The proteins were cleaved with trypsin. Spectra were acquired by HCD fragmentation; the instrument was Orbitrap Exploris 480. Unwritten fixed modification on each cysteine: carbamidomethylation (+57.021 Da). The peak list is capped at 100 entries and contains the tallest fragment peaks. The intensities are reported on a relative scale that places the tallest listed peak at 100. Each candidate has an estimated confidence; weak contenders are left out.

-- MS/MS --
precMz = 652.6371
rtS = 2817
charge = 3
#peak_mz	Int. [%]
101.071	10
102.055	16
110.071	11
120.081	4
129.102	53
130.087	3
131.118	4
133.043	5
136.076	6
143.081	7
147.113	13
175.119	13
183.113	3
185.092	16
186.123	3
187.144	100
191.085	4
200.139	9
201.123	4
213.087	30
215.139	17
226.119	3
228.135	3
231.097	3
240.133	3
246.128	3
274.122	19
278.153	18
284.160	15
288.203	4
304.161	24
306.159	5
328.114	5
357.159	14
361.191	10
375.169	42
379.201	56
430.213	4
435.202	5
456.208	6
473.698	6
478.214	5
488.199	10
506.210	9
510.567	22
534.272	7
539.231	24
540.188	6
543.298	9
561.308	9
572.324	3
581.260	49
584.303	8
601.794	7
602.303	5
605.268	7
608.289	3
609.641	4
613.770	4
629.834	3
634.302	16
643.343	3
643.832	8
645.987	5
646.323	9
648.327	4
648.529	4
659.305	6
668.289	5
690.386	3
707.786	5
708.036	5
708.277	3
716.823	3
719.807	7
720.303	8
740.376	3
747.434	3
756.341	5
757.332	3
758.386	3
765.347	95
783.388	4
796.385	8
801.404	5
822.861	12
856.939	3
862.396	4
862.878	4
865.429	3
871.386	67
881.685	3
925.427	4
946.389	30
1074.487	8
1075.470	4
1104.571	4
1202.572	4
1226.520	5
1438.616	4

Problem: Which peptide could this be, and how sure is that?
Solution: TIPDPDDKKPEDWDER
Probability correct: 99%
Also possible: n/a

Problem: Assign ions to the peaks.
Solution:
| m/z | ion |
|---|---|
| 187.144 | a2 |
| 765.347 | y12^2+ |
| 871.386 | y14^2+ |
| 581.260 | y14^3+ |
| 946.389 | y7 |
| 304.161 | y2 |
| 215.139 | b2 |
| 102.055 | imm E |
| 175.119 | y1 |
| 822.861 | y13^2+ |
| 1074.487 | y8 |
| 584.303 | int PDDKK |
| 601.794 | y9^2+ |
| 605.268 | y4 |
| 659.305 | y10^2+ |
| 456.208 | int PDDK |
| 473.698 | y7^2+ |
| 668.289 | int PDPDDK |
| 756.341 | y12-H2O^2+ |
| 328.114 | int DPD |
| 1202.572 | y9 |
| 862.878 | y14-NH3^2+ |
| 716.823 | y11^2+ |